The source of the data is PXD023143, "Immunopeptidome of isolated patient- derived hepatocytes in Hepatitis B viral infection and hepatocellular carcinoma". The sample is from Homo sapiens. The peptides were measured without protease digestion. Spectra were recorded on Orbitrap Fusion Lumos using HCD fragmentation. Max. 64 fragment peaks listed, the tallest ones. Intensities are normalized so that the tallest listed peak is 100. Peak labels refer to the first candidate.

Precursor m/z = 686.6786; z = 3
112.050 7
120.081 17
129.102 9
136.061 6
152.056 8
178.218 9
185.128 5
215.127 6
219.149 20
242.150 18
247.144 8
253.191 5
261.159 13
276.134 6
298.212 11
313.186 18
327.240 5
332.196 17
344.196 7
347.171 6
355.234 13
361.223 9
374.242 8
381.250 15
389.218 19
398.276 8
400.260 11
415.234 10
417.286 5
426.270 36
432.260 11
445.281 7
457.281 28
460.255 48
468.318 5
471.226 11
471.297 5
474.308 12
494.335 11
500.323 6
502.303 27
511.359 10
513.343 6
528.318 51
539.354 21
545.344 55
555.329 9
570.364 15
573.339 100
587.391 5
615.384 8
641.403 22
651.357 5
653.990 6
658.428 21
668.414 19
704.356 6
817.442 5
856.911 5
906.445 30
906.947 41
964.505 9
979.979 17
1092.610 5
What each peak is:
- Imm-F, 120.081
- y4-NH3++, 215.127
- a2, 219.149
- b2, 247.144
- y6, 704.356
- y7, 817.442
- y15++, 906.445
- y15++ 13C, 906.947
- y8, 964.505
- y16++, 979.979
- y9, 1092.610
Peptide: VFSEDEMKKFLEEATRV - fairly confident
Modifications: none; Chemical formula: C91H144N22O30S; Precursor error: +0.0 ppm; Matched intensity: 17%; Protein: Carbamoyl-phosphate synthase [ammonia], mitochondrial (CPS1, P31327); Position in protein: 1142-1158; Taxon: Homo sapiens; Precursor neutral mass: 2057.014 Da